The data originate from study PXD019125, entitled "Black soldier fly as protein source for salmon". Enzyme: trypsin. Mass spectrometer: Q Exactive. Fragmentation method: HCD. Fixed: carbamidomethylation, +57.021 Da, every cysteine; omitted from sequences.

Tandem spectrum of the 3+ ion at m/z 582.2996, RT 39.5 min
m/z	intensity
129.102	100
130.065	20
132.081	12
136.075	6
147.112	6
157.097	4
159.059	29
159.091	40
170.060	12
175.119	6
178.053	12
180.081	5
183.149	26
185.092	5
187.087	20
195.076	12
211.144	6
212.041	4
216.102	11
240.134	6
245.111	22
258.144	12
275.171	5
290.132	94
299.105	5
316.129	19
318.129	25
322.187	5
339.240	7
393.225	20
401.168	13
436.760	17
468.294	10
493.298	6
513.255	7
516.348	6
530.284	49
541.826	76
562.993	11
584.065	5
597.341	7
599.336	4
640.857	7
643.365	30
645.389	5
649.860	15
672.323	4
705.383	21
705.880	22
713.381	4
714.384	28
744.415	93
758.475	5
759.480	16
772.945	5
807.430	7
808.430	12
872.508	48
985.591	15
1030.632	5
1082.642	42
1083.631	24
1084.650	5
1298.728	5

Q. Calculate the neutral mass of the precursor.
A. Mass (neutral) 1743.877 Da, computed as (m/z − 1.00728) × 3.

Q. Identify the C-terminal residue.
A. Phenylalanine, i.e. F.

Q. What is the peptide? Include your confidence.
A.
1) MWETDPLKTIHARF	0.99

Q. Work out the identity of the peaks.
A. 159.091 (W immonium); 183.149 (internal-PL-CO); 211.144 (internal-PL); 290.132 (a2); 316.129 (internal-WE); 318.129 (b2); 322.187 (y2); 339.240 (internal-PLK); 393.225 (y3); 436.760 (y7++); 493.298 (y8++); 513.255 (y4-NH3); 530.284 (y4); 541.826 (y9++); 599.336 (y10++); 640.857 (y11-H2O++); 643.365 (y5); 649.860 (y11++); 705.383 (y12-H2O++); 705.880 (y12-NH3++); 714.384 (y12++); 744.415 (y6); 807.430 (y13++); 872.508 (y7); 985.591 (y8); 1082.642 (y9); 1298.728 (y11)
Further peaks fit a co-eluting peptide: KAPSSELSALIEKLQK [z=3] - 147.112 (y1); 275.171 (y2); 516.348 (y4); 645.389 (y5); 713.381 (b7); 758.475 (y6)